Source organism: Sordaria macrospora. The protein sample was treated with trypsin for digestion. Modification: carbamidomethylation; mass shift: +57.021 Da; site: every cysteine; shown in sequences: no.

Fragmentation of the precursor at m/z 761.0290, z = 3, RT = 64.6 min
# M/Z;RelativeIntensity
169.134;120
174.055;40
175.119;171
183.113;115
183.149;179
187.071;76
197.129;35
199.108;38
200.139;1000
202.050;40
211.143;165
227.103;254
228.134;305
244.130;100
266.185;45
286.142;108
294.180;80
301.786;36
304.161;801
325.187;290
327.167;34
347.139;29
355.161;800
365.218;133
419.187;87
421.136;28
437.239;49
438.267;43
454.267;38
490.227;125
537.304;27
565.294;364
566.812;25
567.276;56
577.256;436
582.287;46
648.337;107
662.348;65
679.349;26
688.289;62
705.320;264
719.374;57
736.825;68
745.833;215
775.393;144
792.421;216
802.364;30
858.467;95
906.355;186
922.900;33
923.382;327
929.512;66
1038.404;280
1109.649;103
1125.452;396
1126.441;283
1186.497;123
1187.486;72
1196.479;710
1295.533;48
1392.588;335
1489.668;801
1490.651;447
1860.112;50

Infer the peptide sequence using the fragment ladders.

The precursor is at m/z 761.0290, its charge is 3+, and its neutral mass is 2280.065 Da.

In the y series, reading runs from the C-terminus and begins at water plus a proton (19.018):
y1 175.119: +156.101 = R
y2 304.161: +129.042 = E
y3 419.187: +115.026 = D
y4 490.227: +71.040 = A
y5 577.256: +87.029 = S
y6 705.320: +128.064 = Q
y? 923.382: +218.062 = maybe A + M(+15.99), or M + S; order not shown
y? 1038.404: +115.022 = D
y? 1125.452: +87.048 = S
y? 1196.479: +71.027 = A
y? 1295.533: +99.054 = V
y? 1392.588: +97.055 = P
The whole peptide (MH+) lies 888.48 above the last y ion, matching a stretch that the mass alone does not identify

The b series is read from the N-terminus and starts from a proton (1.007):
b2 228.134: +227.127 = maybe A + R, or L/I + N, or Q + V; order not shown
b3 325.187: +97.053 = P
b4 438.267: +113.080 = L/I
b? 792.421: +354.154 = a stretch that the mass alone does not identify

Joining the ladders at b 792.421 and y 1392.588: 97.07 = P

These singly charged ions give only part of the sequence: <227.127>PL<354.154>PPVASD<218.062>QSADER. Read L as L or I.

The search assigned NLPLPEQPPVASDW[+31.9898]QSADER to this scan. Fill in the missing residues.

NL weighs 227.127, for the gap of 227.127.
PEQ weighs 354.154, for the gap of 354.154.
W[+31.9898] weighs 218.069, for the gap of 218.062.
Whole peptide: calculated 2280.066 Da, measured 2280.065.

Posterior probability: 0.90
Peak annotations:
ion	m/z
internal PV-CO	169.134
y1	175.119
internal LP-CO	183.149
internal AD	187.071
internal PV	197.129
internal PE-CO	199.108
a2	200.139
internal LP	211.143
internal PE	227.103
b2	228.134
internal PPV	294.180
y2	304.161
b3	325.187
internal PEQ	355.161
internal PPVA	365.218
y3	419.187
internal SDW[+31.9898]	421.136
internal PLPE	437.239
b4	438.267
y4	490.227
internal PLPEQ	565.294
internal PPVASD	567.276
y5	577.256
internal PEQPPV	648.337
internal PLPEQP	662.348
y6-NH3	688.289
y6	705.320
y13-NH3^2	736.825
b7-NH3	775.393
b7	792.421
y7-NH3	906.355
y7	923.382
y8	1038.404
y9	1125.452
y10	1196.479
y11	1295.533
y12	1392.588
y13	1489.668